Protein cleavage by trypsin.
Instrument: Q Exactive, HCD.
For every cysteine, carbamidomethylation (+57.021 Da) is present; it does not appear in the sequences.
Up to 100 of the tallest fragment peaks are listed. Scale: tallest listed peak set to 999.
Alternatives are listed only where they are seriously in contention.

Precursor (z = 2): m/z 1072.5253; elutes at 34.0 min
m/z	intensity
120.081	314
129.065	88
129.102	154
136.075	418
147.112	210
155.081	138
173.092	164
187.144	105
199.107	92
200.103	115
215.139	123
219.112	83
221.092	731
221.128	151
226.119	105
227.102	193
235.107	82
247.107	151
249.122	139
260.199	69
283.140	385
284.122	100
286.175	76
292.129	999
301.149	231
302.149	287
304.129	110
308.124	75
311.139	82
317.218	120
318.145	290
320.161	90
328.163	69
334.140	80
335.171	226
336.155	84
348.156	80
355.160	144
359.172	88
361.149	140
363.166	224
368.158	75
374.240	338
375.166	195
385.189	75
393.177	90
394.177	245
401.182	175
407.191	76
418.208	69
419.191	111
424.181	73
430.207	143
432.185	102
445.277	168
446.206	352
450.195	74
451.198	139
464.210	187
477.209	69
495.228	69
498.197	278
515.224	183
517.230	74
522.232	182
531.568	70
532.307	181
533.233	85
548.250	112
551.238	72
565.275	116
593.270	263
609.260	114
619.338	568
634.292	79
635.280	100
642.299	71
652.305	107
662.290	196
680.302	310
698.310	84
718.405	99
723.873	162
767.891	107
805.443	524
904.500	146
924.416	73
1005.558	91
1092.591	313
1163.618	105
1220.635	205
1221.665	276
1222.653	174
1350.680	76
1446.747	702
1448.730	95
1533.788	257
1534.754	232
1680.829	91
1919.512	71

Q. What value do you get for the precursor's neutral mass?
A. The neutral mass is 2143.036 Da, from (m/z − 1.00728) × 2.

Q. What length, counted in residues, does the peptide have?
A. It has 23 residues.

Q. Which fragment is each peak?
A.
292.129,b3+
221.092,b2+
1446.747,y16+
619.338,y7+
805.443,y9+
136.075,Y immonium
446.206,b5-H2O+
374.240,y4+
120.081,F immonium
1092.591,y12+
680.302,b7-H2O+
318.145,TFS-H2O internal
302.149,ATF-H2O internal
593.270,b6-H2O+
1533.788,y17+
301.149,GAAT internal
335.171,a4+
363.166,b4+
147.112,y1+
1220.635,y14+
227.102,PE internal
464.210,b5+
532.307,y6+
445.277,y5+
173.092,AT internal
723.873,y16++
129.102,y1-H2O+
221.128,TF-CO internal
904.500,y10+
355.160,PEGA internal
249.122,TF internal
155.081,AT-H2O internal
317.218,y3+
200.103,GAA internal
1163.618,y13+
284.122,PEG internal
718.405,y8+
199.107,PE-CO internal
1005.558,y11+
1680.829,y18+
320.161,ATF internal
129.065,GA internal
336.155,TFS internal
698.310,b7+
235.107,FS internal
407.191,ATFS internal
286.175,VSV internal
924.416,b9+
260.199,y2+

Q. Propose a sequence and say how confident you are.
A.
  YGAATFSPEGASTVSVSSAGGLK | 0.99